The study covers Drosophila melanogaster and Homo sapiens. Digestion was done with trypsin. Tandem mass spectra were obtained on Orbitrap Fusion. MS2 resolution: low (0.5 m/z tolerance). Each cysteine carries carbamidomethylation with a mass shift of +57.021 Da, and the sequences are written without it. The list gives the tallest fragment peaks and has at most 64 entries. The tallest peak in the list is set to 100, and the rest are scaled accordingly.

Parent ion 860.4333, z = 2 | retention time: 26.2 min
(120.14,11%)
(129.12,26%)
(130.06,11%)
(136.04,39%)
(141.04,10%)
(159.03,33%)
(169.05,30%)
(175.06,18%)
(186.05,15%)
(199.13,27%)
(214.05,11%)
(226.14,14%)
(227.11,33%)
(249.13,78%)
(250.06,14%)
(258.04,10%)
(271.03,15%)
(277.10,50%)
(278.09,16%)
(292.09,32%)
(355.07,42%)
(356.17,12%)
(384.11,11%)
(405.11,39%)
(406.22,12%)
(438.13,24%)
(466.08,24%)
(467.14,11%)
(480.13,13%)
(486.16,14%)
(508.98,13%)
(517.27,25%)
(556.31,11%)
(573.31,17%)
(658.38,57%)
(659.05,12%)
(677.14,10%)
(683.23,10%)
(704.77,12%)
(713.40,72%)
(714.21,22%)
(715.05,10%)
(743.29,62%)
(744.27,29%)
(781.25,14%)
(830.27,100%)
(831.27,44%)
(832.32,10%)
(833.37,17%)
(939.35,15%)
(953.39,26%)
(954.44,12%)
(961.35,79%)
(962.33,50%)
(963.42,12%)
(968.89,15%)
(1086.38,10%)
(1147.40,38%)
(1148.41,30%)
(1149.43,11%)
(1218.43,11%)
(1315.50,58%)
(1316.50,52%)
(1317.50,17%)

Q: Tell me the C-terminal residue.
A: Arginine, R.

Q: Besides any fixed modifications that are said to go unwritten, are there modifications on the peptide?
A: No, none to report.

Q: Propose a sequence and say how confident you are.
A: IYQPAWMSPETLQR [very strong, 99%]

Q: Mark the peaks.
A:
136.04 imm(Y)
159.03 imm(W)
175.06 y1
249.13 a2
277.10 b2
405.11 b3
406.22 b3 13C
517.27 y4
556.31 b5-NH3
573.31 b5
658.38 y11²⁺
743.29 y6
744.27 y6 13C
830.27 y7
831.27 y7 13C
961.35 y8
962.33 y8 13C
1147.40 y9
1148.41 y9 13C
1218.43 y10
1315.50 y11
1316.50 y11 13C

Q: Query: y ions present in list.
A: y1, y4, y6, y7, y8, y9, y10 and y11.